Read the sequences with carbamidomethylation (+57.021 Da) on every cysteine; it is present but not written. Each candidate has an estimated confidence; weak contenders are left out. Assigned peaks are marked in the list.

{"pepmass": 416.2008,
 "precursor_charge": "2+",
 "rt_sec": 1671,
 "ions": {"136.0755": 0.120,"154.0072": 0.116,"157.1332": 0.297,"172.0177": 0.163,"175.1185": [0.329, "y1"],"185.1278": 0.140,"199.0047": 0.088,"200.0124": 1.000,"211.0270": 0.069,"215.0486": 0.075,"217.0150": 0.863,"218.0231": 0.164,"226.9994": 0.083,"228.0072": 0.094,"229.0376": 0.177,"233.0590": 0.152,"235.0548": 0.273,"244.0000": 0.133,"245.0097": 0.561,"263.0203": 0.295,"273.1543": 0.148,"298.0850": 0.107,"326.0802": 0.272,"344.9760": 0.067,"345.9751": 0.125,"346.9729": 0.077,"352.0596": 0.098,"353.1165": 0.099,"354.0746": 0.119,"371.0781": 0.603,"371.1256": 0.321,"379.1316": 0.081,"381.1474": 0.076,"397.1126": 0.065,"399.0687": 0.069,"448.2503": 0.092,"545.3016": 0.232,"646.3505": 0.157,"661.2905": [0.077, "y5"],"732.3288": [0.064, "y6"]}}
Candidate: VASMMHR
Probability: 0.60
Neutral mass: 830.387 Da

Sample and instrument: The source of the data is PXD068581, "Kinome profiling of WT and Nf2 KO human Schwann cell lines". Sampled organism(s): Homo sapiens. The sample was digested using trypsin. Run on Q Exactive HF, fragmented with HCD.